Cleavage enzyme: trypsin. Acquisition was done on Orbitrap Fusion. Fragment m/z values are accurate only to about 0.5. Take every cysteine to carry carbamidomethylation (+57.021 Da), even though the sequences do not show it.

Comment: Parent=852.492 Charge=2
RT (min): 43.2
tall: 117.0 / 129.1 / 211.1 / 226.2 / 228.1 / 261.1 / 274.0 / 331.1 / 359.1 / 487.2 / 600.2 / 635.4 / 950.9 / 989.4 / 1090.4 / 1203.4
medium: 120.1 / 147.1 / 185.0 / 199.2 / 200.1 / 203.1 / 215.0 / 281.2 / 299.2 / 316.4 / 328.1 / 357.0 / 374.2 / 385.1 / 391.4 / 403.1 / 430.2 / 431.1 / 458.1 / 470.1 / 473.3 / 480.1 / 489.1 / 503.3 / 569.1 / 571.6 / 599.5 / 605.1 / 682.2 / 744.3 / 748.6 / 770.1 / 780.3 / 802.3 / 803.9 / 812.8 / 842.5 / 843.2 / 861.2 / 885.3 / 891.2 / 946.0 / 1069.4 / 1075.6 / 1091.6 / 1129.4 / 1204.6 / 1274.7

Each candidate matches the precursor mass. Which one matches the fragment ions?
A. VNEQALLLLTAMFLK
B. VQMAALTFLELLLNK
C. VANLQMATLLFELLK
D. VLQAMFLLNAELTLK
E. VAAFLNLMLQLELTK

B, that is, VQMAALTFLELLLNK. Matched b and y ions: 1 for A, 13 for B, 2 for C, 3 for D and 1 for E.

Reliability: 99%
Peak assignments: 120.1: F immonium, 129.1: y1-H2O, 147.1: y1, 211.1: b2-NH3, 228.1: b2, 261.1: y2, 331.1: a3, 359.1: b3, 374.2: y3, 430.2: b4, 473.3: a5, 487.2: y4, 600.2: y5, 842.5: y7, 843.2: p-H2O++, 989.4: y8, 1090.4: y9, 1091.6: y9 M+1, 1203.4: y10, 1204.6: y10 M+1, 1274.7: y11